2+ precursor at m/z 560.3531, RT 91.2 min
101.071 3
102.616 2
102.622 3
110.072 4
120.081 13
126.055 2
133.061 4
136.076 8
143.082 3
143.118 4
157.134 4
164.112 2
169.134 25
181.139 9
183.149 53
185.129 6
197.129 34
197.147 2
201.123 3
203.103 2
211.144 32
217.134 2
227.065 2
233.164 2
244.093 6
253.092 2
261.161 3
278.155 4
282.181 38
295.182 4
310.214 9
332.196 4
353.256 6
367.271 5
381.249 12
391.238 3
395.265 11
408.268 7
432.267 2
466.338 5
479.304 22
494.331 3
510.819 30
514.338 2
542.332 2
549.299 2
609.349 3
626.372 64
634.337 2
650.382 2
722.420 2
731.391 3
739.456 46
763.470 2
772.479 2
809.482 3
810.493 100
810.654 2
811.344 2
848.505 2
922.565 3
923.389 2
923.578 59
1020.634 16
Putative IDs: {"VPLALFALNR[+6.0201]": 0.99}
Monoisotopic mass: 1118.6907 Da; Precursor mass error: +0.8 ppm; Cleavages seen: 9 of 9; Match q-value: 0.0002; From protein: Xaa-Pro dipeptidase (PEPD, P12955); Location: 18-27
Ion assignments:
- 120.081: imm(F)
- 157.134: int LA-CO
- 164.112: y1-NH3
- 169.134: a2
- 181.139: y1
- 183.149: int PL-CO
- 185.129: int LA
- 197.129: b2
- 211.144: int PL
- 233.164: int LF-CO
- 261.161: int LF
- 278.155: y2-NH3
- 282.181: int PLA
- 295.182: y2
- 310.214: b3
- 332.196: int ALF
- 353.256: a4
- 381.249: b4
- 391.238: y3-NH3
- 395.265: int PLAL
- 408.268: y3
- 466.338: a5
- 479.304: y4
- 494.331: b5
- 510.819: y9^2
- 542.332: int PLALF
- 609.349: y5-NH3
- 626.372: y5
- 739.456: y6
- 810.493: y7
- 923.578: y8
- 1020.634: y9

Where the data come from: Sample: Homo sapiens. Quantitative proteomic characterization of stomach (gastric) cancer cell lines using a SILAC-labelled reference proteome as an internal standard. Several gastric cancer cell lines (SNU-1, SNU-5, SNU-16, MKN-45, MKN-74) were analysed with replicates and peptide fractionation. Sample details: strain: SNU-1; material: cells; health: stomach cancer; fraction: fraction 7. Digestion protease: trypsin. The instrument in this experiment was Q Exactive; ions were fragmented by HCD.